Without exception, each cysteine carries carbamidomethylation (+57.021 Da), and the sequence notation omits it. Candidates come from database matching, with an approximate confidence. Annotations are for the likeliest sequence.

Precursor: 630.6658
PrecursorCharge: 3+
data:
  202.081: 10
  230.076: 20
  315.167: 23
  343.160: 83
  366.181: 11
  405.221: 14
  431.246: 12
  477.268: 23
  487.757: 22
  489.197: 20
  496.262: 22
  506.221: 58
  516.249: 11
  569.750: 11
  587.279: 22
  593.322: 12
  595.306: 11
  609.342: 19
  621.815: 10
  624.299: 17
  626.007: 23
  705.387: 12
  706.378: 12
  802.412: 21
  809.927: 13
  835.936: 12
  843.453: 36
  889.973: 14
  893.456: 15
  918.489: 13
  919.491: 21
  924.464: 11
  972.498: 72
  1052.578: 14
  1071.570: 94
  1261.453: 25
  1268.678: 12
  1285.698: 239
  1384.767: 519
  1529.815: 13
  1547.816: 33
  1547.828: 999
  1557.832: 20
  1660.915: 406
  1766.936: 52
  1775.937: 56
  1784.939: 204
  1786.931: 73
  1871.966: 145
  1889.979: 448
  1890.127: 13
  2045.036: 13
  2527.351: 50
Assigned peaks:
* 496.26 = y4
* 609.34 = y5
* 843.45 = y7
* 972.50 = y8
* 1071.57 = y9
* 1285.70 = y10
* 1384.77 = y11
* 1547.83 = y12
* 1660.92 = y13
* 1775.94 = y14
* 230.08 = b2
* 343.16 = b3
* 506.22 = b4
* 918.49 = b7
* 1268.68 = y10-NH3
* 1529.82 = y12-H2O
* 489.20 = b4-NH3
* 587.28 = b5-H2O
* 202.08 = a2
* 315.17 = a3
* 1889.98 = precursor
* 477.27 = int. YVK[hydroxyisobutyryl]
Leading candidate: NDIYVK[hydroxyisobutyryl]VEPHLPSHR (prob. 90%)
Chemical formula: C85H132N24O25
Error: -2.1 ppm
Share of listed intensity explained: 78%
Backbone bonds with an ion: 10 of 14
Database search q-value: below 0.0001
Protein: Dipeptidyl peptidase 4 (Dpp4, P28843)
Location: 164-178
Species: Mus musculus
Measured neutral mass: 1888.976 Da

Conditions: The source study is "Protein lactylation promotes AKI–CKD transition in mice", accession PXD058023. Organism: Mus musculus. Sample conditions: material: kidney. Digested with trypsin. Acquisition instrument: timsTOF Pro. Processing: isotope clusters collapsed and converted to charge 1; other peaks left as measured.